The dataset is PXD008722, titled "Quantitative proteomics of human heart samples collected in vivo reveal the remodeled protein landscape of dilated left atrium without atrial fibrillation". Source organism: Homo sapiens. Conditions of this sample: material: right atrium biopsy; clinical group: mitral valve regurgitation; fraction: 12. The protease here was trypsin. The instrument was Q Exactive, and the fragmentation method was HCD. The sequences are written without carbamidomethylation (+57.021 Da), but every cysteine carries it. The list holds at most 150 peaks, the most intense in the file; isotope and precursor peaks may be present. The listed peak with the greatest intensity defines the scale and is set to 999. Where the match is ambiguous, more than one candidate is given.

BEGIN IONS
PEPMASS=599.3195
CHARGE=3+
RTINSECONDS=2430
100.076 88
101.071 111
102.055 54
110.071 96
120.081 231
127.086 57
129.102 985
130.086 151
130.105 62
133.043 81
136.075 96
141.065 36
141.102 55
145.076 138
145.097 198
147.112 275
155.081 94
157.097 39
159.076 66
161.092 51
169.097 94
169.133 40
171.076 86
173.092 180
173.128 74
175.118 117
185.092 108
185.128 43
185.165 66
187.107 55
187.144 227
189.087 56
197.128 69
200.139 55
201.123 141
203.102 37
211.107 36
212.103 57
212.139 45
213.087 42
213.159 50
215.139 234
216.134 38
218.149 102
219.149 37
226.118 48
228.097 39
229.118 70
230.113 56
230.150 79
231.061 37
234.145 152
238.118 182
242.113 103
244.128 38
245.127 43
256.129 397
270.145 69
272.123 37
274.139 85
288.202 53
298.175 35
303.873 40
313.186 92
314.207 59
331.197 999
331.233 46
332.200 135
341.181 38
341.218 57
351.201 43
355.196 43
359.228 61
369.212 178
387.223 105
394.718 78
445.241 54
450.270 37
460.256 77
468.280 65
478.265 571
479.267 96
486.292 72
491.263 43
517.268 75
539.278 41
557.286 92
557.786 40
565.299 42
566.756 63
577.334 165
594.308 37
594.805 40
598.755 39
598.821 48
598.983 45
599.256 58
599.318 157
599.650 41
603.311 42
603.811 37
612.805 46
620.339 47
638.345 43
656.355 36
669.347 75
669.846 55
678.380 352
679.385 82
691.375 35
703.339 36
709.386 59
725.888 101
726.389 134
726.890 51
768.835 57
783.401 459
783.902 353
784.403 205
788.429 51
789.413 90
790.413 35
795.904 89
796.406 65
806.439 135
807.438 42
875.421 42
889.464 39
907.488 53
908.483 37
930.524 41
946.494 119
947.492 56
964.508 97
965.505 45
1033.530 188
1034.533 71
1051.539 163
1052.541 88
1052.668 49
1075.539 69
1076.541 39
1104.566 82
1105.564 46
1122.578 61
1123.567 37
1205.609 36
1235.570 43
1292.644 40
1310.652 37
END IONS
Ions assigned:
y3	331.20
y1-H2O	129.10
y4	478.27
b3-H2O	256.13
y6	678.38
y1	147.11
internal TL	215.14
imm. F	120.08
internal TL-CO	187.14
a2	145.10
y10-H2O	1033.53
b2	173.09
b4-H2O	369.21
y5	577.33
y10	1051.54
prec^3	599.32
y2	234.15
y1-NH3	130.09
internal TV	201.12
y7	806.44
y3 isotope	332.20
y9-H2O	946.49
imm. Q	101.07
internal PS	185.09
b4	387.22
y9	964.51
y4 isotope	479.27
internal VS-H2O	169.10
b2-H2O	155.08
y3-H2O	313.19
y7-NH3	789.41
y10 isotope	1052.54
internal ST-H2O	171.08
b3	274.14
y11-H2O	1104.57
y6 isotope	679.39
y7-H2O^2	394.72
y4-H2O	460.26
y10-H2O^2	517.27
internal TV-CO	173.13
b5	486.29
y10-H2O isotope	1034.53
internal TL-H2O	197.13
internal AS	159.08
internal LV-CO	185.17
b5-H2O	468.28
y1-H2O isotope	130.11
y11	1122.58
a4	359.23
internal TLV	314.21
internal TQ-H2O	212.10
internal ST	189.09
internal TQ	230.11
y9-H2O isotope	947.49
internal VS	187.11
y8-H2O^2	445.24
y8	907.49
internal ST-CO	161.09
y7-H2O	788.43
internal LV	213.16
y11-H2O isotope	1105.56
y9 isotope	965.51
internal FP	245.13
y12-H2O^2	603.31
y7 isotope	807.44
prec^3 isotope	599.65
y13-H2O	1292.64
b10	889.46
y3-H2O^2	157.10
y2-H2O	216.13
y8 isotope	908.48
internal TT	203.10
y13	1310.65
y12-H2O^2 isotope	603.81
internal AS-H2O	141.07
y12-H2O	1205.61
b7-H2O	656.36
y7-NH3 isotope	790.41
Suggested sequence: ATTLVSTASGTQTVFPSK - almost certain
Molecular formula: C78H130N20O28 | Calculated mass: 1794.9363 Da | Intensity explained: 66% | Cleavages seen: 15 of 17 | Species: Homo sapiens